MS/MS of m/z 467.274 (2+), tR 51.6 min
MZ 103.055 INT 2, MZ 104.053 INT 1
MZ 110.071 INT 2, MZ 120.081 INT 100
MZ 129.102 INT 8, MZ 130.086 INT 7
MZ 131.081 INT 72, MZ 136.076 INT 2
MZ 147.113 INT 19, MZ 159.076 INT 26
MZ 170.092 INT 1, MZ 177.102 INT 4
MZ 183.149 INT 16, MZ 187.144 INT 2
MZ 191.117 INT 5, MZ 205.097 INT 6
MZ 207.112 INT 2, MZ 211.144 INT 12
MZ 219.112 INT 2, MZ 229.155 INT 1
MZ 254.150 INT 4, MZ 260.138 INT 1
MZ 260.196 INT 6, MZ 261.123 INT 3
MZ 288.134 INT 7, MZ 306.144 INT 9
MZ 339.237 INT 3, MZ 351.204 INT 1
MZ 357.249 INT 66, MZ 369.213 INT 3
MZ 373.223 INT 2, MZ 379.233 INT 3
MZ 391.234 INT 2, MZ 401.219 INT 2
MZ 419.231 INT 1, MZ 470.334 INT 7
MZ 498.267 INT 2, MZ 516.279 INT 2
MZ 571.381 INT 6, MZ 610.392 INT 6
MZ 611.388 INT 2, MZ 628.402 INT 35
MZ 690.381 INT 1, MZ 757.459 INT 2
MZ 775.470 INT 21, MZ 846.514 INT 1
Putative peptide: SAFGTLPIK
Estimated confidence: 0.99
PTMs: none
Chemical formula: C44H72N10O12
Share of listed intensity explained: 93%
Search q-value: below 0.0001
From protein: Transient receptor potential cation channel protein painless (pain, Q9W0Y6)
Taxon: Drosophila melanogaster
Observed mass: 932.533 Da
Peak assignments: {"imm F": 120.081, "a2": 131.081, "y3": 357.249, "y6": 628.402, "b2": 159.076, "y7": 775.470, "y1": 147.113, "internal LP-CO": 183.149, "internal LP": 211.144, "b3": 306.144, "y1-H2O": 129.102, "b3-H2O": 288.134, "y4": 470.334, "y1-NH3": 130.086, "y5": 571.381, "y6-H2O": 610.392, "y2": 260.196, "internal FG": 205.097, "internal AF-CO": 191.117, "internal FG-CO": 177.102, "y3-H2O": 339.237, "y7-H2O^2": 379.233, "internal GTLP": 369.213, "internal AF": 219.112, "y7-H2O": 757.459, "internal FGTL": 419.231, "y8": 846.514}

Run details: The analysed material came from Drosophila melanogaster. The protein sample was treated with trypsin for digestion. Instrument: Q Exactive; fragmentation: HCD.